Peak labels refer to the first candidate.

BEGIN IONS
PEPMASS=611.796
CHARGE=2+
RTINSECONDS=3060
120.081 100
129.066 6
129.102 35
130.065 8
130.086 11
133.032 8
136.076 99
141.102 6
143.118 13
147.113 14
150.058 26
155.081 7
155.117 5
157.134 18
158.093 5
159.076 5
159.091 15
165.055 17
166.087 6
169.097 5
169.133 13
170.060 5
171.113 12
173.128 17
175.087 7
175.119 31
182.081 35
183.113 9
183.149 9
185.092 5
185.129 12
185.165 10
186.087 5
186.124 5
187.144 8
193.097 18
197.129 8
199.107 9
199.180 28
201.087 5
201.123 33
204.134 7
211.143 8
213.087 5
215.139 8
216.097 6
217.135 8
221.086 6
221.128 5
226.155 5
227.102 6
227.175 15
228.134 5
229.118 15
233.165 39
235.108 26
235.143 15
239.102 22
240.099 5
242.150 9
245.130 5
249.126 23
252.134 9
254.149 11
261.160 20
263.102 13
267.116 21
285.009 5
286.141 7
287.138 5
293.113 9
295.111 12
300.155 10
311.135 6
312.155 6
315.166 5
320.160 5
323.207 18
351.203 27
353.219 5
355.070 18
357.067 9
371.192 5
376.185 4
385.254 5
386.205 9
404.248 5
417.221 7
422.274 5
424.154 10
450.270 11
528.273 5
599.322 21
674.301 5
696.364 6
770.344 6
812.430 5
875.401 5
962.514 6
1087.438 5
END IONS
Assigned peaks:
136.076 immonium Y
150.058 y(1)
249.126 y(2)
599.322 y(6)
267.116 a(2)
295.111 b(2)
424.154 b(3)
875.401 b(8)
Match: MYEVTPPGVVM
Confidence: 0.80
Next best: something else - 0.20

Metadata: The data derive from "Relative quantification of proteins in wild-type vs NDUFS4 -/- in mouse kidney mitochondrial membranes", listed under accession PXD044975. This one is from Mus musculus. Cleaved with trypsin. MS/MS on Q Exactive HF, fragmentation by HCD.